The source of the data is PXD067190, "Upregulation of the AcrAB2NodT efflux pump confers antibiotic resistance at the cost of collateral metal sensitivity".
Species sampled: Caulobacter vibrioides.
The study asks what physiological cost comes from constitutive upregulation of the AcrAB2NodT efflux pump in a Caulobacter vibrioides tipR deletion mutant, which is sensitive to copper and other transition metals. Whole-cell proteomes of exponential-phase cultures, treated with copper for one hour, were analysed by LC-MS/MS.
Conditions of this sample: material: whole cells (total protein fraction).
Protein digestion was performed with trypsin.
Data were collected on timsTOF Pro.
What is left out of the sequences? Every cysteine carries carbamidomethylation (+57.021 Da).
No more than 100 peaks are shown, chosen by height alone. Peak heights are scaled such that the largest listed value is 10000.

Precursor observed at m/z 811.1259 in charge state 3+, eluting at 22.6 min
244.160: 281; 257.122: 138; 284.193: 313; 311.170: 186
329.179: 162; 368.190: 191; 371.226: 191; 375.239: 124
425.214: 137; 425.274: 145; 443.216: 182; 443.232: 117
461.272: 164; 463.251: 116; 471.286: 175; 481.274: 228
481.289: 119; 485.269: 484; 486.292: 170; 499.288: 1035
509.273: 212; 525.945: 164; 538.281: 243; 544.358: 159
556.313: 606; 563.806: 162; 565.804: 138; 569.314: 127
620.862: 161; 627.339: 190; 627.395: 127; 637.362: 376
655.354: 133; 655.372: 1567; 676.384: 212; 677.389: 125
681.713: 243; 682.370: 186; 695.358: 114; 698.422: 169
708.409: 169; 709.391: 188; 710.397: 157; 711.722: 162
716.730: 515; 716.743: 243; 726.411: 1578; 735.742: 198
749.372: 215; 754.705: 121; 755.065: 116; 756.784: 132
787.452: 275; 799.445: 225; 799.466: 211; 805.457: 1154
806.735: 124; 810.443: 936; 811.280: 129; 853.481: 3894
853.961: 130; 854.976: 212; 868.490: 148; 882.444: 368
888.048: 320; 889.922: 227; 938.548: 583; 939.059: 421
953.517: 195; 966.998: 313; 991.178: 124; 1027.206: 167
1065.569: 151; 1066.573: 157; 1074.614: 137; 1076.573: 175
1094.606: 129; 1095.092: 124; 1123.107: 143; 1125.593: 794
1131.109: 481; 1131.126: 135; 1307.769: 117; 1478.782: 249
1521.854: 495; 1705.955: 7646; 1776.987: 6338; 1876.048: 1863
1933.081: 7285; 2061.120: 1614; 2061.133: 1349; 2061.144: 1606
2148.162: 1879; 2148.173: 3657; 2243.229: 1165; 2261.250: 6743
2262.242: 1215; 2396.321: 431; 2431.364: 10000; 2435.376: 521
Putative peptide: AVLSQGVAPSGILIPQTAVNRDPK, 99%
Mods: none
Calculated monoisotopic mass: 2430.3595 Da
Precursor mass error: -1.5 ppm
Share of listed intensity explained: 78%
From protein: Efflux RND transporter periplasmic adaptor subunit (CA606_11515, A0A290MLH1)
Peak annotations:
244.16  y2
284.19  b3
311.17  int LSQ-H2O
329.18  int LSQ
371.23  b4
481.27  b5-H2O
499.29  b5
556.31  b6
637.36  b7-H2O
655.37  b7
676.38  y12^2+
708.41  b8-H2O
709.39  b8-NH3
710.40  b8-NH3 M+1
716.73  y21^3+
726.41  b8
799.45  y7
805.46  parent-NH3^3+
853.48  y16^2+
938.55  y18^2+
1065.57  y21-H2O^2+
1094.61  b22^2+
1125.59  y10
1131.13  y22^2+
1521.85  y14
1705.96  y16
1776.99  y17
1876.05  y18
1933.08  y19
2061.14  y20
2148.17  y21
2243.23  y22-H2O
2261.25  y22
2262.24  y22 M+1
2431.36  parent